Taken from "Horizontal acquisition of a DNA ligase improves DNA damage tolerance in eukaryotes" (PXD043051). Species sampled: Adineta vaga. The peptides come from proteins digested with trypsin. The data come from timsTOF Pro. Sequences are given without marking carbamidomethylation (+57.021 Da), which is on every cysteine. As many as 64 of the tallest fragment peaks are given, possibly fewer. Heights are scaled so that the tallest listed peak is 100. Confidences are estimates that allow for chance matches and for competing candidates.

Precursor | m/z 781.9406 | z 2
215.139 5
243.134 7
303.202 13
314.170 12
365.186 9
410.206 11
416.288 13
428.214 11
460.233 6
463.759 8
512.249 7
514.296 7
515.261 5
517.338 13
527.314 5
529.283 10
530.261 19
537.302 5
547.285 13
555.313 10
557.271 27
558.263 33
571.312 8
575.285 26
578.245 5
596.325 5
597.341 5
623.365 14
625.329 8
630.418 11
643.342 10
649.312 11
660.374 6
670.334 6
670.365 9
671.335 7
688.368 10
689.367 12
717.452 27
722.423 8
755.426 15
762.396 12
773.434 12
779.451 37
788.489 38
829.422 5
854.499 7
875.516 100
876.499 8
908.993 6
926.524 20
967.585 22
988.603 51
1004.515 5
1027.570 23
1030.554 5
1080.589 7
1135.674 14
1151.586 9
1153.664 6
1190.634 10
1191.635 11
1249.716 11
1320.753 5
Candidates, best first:
#1 ELANFLSASLTIVGK 99%
Modifications: none | Theoretical neutral mass: 1561.8716 Da | Precursor mass error: -3.1 ppm | Explained intensity: 50% | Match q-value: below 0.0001 | Residues whose order the peaks leave open: E1-L2, V13-K15
Peak identities: 303.202: y3+, 416.288: y4+, 517.338: y5+, 630.418: y6+, 717.452: y7+, 788.489: y8+, 875.516: y9+, 988.603: y10+, 1135.674: y11+, 1249.716: y12+, 1320.753: y13+, 243.134: b2+, 314.170: b3+, 428.214: b4+, 575.285: b5+, 688.368: b6+, 410.206: b4-H2O+, 557.271: b5-H2O+, 671.335: b6-NH3+, 215.139: a2+, 547.285: a5+, 660.374: a6+, 773.434: precursor-NH3++